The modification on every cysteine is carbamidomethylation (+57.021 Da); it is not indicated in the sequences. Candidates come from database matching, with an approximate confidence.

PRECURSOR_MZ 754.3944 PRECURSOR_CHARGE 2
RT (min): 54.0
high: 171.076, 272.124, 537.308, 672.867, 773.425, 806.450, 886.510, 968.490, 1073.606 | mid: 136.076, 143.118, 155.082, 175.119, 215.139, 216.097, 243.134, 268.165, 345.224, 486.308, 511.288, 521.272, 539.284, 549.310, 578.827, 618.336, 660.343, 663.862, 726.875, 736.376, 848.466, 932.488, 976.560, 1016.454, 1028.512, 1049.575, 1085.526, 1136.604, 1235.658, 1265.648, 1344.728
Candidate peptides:
1) IEESYILNSNLGR (firm, 99%)
Molecular formula: C65H106N18O23; Precursor mass error: +4.3 ppm; Matched intensity: 25%; Bond coverage: 8 of 12; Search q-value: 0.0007; Residues whose order the peaks leave open: I1-E2, N8-N10, L11-G12
Interpreted peaks:
136.076  imm. Y
175.119  y1
215.139  a2
243.134  b2
345.224  y3
660.343  y6
773.425  y7
886.510  y8
1049.575  y9
1136.604  y10
1265.648  y11

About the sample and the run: The sample derives from Rattus norvegicus. Sample details: material: decellularized polycaprolactone fiber reinforced biotube. Digested with trypsin. Fragmentation by HCD; spectra measured on Orbitrap Fusion.